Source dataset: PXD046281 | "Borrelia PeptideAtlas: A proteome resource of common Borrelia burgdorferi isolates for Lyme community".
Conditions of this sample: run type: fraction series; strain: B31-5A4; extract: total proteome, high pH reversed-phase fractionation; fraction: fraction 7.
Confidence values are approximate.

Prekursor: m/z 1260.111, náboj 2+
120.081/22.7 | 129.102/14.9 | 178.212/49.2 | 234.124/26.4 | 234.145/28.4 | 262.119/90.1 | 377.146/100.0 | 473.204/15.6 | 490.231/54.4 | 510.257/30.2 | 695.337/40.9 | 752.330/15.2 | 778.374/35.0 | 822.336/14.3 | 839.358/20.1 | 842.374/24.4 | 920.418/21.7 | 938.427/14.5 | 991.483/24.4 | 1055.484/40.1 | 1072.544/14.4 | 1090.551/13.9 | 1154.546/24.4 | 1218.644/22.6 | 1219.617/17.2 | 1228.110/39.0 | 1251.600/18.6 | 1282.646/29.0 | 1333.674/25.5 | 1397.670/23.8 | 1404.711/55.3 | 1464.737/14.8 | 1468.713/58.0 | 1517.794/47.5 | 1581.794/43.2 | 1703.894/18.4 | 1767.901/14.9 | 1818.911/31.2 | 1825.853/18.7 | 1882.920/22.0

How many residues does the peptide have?
Its length is 22 residues.

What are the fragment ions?
m/z 377.146: b3
m/z 262.119: b2
m/z 1468.713: y13
m/z 1404.711: y13-CH4SO
m/z 490.231: b4
m/z 1517.794: y14-CH4SO
m/z 1581.794: y14
m/z 695.337: y6
m/z 1055.484: y9
m/z 1228.110: p-CH4SO(2+)
m/z 778.374: y7-CH4SO
m/z 1818.911: y17-CH4SO
m/z 510.257: y4
m/z 1282.646: y11
m/z 234.145: y2
m/z 234.124: a2
m/z 1333.674: y12-CH4SO
m/z 1154.546: y10
m/z 991.483: y9-CH4SO
m/z 842.374: y7
m/z 1397.670: y12
m/z 120.081: immonium F
m/z 1218.644: y11-CH4SO
m/z 1882.920: y17
m/z 920.418: b8-H2O
m/z 839.358: b7
m/z 1251.600: p-NH3(2+)
m/z 1703.894: y16-CH4SO
m/z 473.204: b4-NH3
m/z 752.330: b6
m/z 129.102: y1-H2O
m/z 1767.901: y16
m/z 1464.737: b13
m/z 938.427: b8
m/z 822.336: b7-NH3
m/z 1090.551: y10-CH4SO

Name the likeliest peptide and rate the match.
NFDLFDSVIADKVNVM[+15.9949]GQFESK
How sure: 99%

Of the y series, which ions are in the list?
y2, y4, y6, y7, y9, y10, y11, y12, y13, y14, y16 and y17.

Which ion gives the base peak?
The ion b3 accounts for m/z 377.146: the first 3 residues (NFD), charge 1+.

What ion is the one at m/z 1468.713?
Assignment for m/z 1468.713: y13, i.e. the last 13 residues (ADKVNVMGQFESK), charge 1+.

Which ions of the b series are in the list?
b2, b3, b4, b6, b7, b8 and b13.